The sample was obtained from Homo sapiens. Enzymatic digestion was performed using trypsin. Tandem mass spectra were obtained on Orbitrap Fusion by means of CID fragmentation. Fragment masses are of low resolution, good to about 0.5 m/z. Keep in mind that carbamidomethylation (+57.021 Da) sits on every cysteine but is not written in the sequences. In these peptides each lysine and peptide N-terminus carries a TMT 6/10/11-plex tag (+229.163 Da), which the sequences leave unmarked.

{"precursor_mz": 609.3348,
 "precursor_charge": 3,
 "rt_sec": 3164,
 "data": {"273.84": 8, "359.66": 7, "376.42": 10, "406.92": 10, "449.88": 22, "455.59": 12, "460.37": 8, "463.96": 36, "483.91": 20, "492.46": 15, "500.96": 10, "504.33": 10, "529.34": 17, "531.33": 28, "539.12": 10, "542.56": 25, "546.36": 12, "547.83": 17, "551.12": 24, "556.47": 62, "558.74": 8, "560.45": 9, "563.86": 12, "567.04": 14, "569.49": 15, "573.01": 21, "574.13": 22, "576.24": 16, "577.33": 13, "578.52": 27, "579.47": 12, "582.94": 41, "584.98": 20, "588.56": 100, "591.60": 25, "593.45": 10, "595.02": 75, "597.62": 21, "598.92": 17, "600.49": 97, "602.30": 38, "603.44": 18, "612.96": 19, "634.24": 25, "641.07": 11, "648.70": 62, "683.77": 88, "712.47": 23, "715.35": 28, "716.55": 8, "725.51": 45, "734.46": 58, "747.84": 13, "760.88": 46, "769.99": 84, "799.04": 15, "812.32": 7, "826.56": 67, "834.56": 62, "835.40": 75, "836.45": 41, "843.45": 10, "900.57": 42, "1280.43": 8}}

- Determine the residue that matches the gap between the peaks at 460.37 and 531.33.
  With a residue mass of 71.04, alanine (A) matches the gap of 70.96.

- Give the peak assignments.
    460.37 y4
  531.33 y5 +A
  602.30 y6 +A
  715.35 y7 +L
  843.45 y8 +Q
  900.57 y9 +G
  563.86 y11++ +PE
  641.07 y13++ +PG
  546.36 b2 +CR
  273.84 b2++
  463.96 b6++
  492.46 b7++ +G
  556.47 b8++ +Q
  612.96 b9++ +L
  648.70 b10++ +A
  683.77 b11++ +A
  734.46 b12++ +T
  769.99 b13++ +A
  826.56 b14++ +L
  529.34 b2-NH3
  725.51 b12-H2O++
  760.88 b13-H2O++
  603.44 y6 isotope
  716.55 y7 isotope

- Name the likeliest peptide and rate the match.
  CRPGPEGQLAATALR
ID confidence: almost certain